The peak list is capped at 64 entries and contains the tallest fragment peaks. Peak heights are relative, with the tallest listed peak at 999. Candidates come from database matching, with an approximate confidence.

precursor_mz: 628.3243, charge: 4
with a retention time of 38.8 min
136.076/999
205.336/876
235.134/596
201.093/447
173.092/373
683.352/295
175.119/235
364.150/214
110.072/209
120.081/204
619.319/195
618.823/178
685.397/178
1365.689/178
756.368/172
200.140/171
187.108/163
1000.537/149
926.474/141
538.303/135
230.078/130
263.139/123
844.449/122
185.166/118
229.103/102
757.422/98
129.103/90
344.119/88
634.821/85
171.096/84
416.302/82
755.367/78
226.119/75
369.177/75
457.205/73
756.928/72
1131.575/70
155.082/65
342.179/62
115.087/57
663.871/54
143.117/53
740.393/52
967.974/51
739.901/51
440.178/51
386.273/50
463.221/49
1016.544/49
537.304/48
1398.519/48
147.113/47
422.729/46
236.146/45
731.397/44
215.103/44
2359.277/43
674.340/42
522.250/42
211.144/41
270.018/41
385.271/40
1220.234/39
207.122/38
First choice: AEYVIDNNLLPHMGVSPEDRIK
Estimated probability: 99%
Formula: C110H176N30O35S | Error: +1.8 ppm | Matched intensity: 42% | Backbone bonds with an ion: 12 of 21 | Organism: Pyrococcus furiosus | Order not fixed by the main ion series: A1-Y3, D6-L9, G14-V15, P17-D19, R20-I21
Annotated peaks:
  147.11 y1
  416.30 y3
  757.42 y6
  844.45 y7
  422.73 y7^2
  1000.54 y9
  1131.58 y10
  634.82 y11^2
  1365.69 y12
  683.35 y12^2
  739.90 y13^2
  967.97 y17^2
  364.15 b3
  463.22 b4
  129.10 y1-H2O
  200.14 y3-NH3^2
  740.39 y6-NH3
  674.34 y12-H2O^2
  173.09 a2
  342.18 int. NNL
  344.12 int. DNN
  457.21 int. IDNN
  522.25 int. PHMGV
  110.07 immonium H
  136.08 immonium Y

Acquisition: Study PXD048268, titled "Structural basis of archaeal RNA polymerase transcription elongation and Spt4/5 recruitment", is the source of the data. Sample from Pyrococcus furiosus. Sample details: material: His-tag affinity eluate from cell lysate; genotype: His-tagged rpoD (RNA polymerase subunit D); treatment: pulldown bait: His-tagged RNA polymerase; time: 12 hours growth; medium: half-strength SME with yeast extract, peptone, pyruvate; setting: 95 °C, anaerobic. Enzyme: trypsin. The instrument used was Q Exactive HF.